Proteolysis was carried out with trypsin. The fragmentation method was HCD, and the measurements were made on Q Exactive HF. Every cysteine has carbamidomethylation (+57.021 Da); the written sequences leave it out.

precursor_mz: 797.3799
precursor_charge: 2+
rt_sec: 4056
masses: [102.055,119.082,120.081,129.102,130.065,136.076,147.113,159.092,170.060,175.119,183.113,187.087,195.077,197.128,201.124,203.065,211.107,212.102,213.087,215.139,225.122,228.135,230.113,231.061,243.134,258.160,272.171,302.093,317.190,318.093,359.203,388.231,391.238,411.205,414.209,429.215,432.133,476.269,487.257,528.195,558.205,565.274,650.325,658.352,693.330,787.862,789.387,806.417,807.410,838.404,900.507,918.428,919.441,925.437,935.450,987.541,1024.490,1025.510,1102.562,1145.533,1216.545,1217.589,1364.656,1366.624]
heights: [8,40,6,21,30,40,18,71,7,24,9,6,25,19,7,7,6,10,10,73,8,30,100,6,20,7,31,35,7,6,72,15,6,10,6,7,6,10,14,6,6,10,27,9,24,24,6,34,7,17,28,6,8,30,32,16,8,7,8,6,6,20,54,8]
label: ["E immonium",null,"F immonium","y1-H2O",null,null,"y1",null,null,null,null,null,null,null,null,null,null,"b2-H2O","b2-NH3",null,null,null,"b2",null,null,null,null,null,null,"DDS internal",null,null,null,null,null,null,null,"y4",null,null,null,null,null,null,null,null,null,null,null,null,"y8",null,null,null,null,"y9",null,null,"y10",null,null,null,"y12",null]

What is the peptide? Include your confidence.
TQFDDSPVEVVETK [very likely, 90%]

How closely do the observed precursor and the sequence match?
Taking 797.3858 as the calculated m/z, the error equals -7.4 ppm.